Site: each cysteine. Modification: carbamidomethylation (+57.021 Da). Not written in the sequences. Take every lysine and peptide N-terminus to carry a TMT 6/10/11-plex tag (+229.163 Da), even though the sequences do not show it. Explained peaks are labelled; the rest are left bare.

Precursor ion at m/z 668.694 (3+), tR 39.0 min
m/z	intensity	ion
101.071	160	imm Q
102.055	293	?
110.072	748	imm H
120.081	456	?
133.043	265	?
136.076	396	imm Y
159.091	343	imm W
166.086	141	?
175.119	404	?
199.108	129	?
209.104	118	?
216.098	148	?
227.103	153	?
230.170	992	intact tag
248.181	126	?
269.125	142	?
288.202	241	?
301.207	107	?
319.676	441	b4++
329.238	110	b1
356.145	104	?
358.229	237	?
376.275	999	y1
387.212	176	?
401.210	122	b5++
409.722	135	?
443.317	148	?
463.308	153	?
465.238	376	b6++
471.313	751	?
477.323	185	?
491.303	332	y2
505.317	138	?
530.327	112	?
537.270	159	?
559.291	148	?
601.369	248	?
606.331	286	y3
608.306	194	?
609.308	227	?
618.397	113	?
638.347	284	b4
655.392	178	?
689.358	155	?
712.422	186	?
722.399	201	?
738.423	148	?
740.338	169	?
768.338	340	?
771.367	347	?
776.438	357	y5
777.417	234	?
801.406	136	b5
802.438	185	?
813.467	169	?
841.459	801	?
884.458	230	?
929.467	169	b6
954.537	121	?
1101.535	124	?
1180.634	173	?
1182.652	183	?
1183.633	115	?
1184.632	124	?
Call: VGHDYQWIGLN[Deamidated]DK [very high]
PTMs: deamidation on N11; Calculated monoisotopic mass: 2003.0518 Da; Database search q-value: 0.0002; Protein match: Versican core protein (VCAN, P13611); Organism: Homo sapiens; Stretches of unproven order: G2-D4, W7-I8, G9-L10

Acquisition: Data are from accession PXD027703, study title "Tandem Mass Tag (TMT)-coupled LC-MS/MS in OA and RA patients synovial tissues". The analysed material came from Homo sapiens. Sample conditions: run type: fraction series; material: synovial tissue; mixed groups: rheumatoid arthritis pools and osteoarthritis pools; extract: high pH reversed-phase peptide fraction. Digestion was done with trypsin. Precursors were fragmented using HCD; instrument: Q Exactive.